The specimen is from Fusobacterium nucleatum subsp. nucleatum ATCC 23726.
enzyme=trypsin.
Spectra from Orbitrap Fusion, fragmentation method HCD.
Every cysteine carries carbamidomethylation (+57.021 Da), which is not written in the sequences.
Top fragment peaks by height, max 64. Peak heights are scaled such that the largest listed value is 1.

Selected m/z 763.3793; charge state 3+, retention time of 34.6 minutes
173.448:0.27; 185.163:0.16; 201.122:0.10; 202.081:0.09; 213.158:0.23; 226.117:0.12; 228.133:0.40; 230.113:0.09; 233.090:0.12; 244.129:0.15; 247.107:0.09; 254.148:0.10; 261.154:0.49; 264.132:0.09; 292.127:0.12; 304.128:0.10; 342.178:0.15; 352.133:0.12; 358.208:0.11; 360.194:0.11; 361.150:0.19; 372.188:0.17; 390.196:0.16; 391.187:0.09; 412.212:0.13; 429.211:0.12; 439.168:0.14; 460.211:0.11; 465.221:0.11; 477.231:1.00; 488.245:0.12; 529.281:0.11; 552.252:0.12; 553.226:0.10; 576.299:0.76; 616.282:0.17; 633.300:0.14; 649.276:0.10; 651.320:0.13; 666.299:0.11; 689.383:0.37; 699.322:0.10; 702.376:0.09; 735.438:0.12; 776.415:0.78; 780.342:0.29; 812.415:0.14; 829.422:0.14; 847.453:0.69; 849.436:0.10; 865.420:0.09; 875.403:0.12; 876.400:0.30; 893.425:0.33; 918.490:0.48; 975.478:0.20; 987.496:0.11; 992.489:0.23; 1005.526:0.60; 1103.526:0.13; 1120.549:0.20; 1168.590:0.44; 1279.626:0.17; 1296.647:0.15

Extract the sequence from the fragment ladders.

For precursor m/z 763.3793 and charge 3+: neutral mass 2287.116 Da.

y series | from C-terminus | start H2O + H+ (19.018):
y2 261.154: +242.136 = tentatively E + L/I, or K + N, order unknown
y3 390.196: +129.042 = E
y4 477.231: +87.035 = S
y5 576.299: +99.068 = V
y6 689.383: +113.084 = L/I
y7 776.415: +87.032 = S
y8 847.453: +71.038 = A
y9 918.490: +71.037 = A
y10 1005.526: +87.036 = S
y11 1168.590: +163.064 = Y
y12 1296.647: +128.057 = Q
Remaining mass between the last y ion and MH+: 991.48 = a stretch of undetermined residues

b series from the N-terminal end, starting value H+ (1.007):
b? 228.133: +227.126 = tentatively A + R, or L/I + N, or Q + V, order unknown
b? 342.178: +114.045 = N
b? 429.211: +87.033 = S
b? 633.300: +204.089 = tentatively F + G, order unknown
b? 780.342: +147.042 = M(+15.99)
b? 893.425: +113.083 = L/I
b? 992.489: +99.064 = V
b? 1120.549: +128.060 = Q

Partial sequence: <gap 227.126>NS<gap 204.089>M(+15.99)LVQYSAASLVSE<gap 242.136>. Mass does not tell L from I, so L stands for either.

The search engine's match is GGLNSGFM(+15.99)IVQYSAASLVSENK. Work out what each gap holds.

227.126: GGL, 227.127 by calculation
204.089: GF, 204.090 by calculation
242.136: NK, 242.138 by calculation
The peptide's calculated mass is 2287.115 Da.

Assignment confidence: 99%
Ions assigned: 261.154 y2; 390.196 y3; 477.231 y4; 576.299 y5; 689.383 y6; 776.415 y7; 847.453 y8; 918.490 y9; 1005.526 y10; 1168.590 y11; 1296.647 y12; 228.133 b3; 342.178 b4; 429.211 b5; 633.300 b7; 780.342 b8; 893.425 b9; 992.489 b10; 1120.549 b11; 244.129 y2-NH3; 372.188 y3-H2O; 230.113 y4-H2O++; 1279.626 y12-NH3; 829.422 b9-CH4SO; 875.403 b9-H2O; 876.400 b9-NH3; 1103.526 b11-NH3; 865.420 a9; 185.163 internal IV-CO; 201.122 internal SL; 202.081 internal NS; 213.158 internal IV; 264.132 internal QY-CO; 292.127 internal QY; 352.133 internal GFM(+15.99); 360.194 internal M(+15.99)IV; 439.168 internal SGFM(+15.99); 465.221 internal GFM(+15.99)I